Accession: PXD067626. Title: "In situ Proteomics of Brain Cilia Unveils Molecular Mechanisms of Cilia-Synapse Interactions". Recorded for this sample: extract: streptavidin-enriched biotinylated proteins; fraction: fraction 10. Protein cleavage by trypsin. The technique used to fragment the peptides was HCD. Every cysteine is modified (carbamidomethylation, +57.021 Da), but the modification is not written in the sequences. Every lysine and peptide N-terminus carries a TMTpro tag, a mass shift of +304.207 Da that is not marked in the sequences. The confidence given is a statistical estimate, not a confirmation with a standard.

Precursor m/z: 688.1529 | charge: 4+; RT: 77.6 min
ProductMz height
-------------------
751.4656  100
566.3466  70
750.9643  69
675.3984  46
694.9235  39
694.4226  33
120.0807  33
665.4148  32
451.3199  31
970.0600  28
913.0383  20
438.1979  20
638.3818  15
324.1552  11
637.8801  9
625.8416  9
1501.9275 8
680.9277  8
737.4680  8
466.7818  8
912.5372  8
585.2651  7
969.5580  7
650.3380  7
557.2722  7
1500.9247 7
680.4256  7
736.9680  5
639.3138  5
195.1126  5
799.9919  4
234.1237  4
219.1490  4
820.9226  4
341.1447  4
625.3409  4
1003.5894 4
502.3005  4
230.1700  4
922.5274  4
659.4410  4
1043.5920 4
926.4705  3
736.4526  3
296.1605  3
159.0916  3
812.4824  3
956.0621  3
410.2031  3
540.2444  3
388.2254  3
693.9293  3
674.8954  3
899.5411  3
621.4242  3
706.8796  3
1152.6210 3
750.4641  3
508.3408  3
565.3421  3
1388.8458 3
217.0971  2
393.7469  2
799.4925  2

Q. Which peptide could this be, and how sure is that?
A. {"TFINRPALGILPPENFVDK": "99%"}

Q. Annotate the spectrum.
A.
mz,ion
451.3199,y1 +K
566.3466,y2 +D
665.4148,y3 +V
812.4824,y4 +F
1152.6210,y7 +PEN
625.3409,y8(2+) +P
637.8801,b9(2+)
694.4226,b10(2+) +I
1500.9247,b11 +L
750.9643,b11(2+)
799.4925,b12(2+) +P
912.5372,b14(2+) +PE
969.5580,b15(2+) +N
195.1126,internal PP
324.1552,internal PPE
341.1447,internal PEN
438.1979,internal PPEN
585.2651,internal PPENF
120.0807,Imm-F
694.9235,b10(2+) isotope
751.4656,b11(2+) isotope
799.9919,b12(2+) isotope
1501.9275,b11 isotope

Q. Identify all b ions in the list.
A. b9, b10, b11, b12, b14 and b15.

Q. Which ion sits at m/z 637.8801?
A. At m/z 637.8801: b9(2+), corresponding to the first 9 residues (TFINRPALG), charge 2+.